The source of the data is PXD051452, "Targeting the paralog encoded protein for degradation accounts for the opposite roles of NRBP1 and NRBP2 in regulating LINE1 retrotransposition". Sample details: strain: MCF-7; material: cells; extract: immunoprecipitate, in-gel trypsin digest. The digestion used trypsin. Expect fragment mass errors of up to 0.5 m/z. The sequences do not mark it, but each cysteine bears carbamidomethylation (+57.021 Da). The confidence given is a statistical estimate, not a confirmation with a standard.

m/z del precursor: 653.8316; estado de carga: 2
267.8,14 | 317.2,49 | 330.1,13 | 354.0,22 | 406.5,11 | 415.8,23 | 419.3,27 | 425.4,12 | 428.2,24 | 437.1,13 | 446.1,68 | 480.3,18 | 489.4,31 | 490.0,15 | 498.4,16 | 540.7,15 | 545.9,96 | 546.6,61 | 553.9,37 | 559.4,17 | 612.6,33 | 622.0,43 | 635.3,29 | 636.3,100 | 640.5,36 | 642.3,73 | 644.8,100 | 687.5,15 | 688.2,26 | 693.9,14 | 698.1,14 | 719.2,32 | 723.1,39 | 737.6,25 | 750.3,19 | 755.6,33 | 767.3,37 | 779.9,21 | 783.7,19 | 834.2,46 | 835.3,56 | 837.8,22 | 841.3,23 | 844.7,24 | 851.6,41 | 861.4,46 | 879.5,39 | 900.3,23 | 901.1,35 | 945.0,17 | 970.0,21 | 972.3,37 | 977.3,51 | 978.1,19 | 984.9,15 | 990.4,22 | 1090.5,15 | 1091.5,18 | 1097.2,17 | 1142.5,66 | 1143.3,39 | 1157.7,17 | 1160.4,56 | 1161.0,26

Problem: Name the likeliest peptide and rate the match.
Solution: TDLE[Methyl]M[Oxidation]QIEGLK
P(correct): 90%

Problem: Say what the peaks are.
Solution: y3 at 317.2; b3 at 330.1; y4 at 446.1; y8²⁺ at 489.4; y9²⁺ at 545.9; y5 at 559.4; p-H2O²⁺ at 644.8; y6 at 687.5; y7 at 834.2; b7 at 861.4; b8-H2O at 972.3; y8 at 977.3; y8+i at 978.1; b8 at 990.4; y9 at 1090.5; b10 at 1160.4

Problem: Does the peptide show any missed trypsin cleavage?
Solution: The peptide contains none.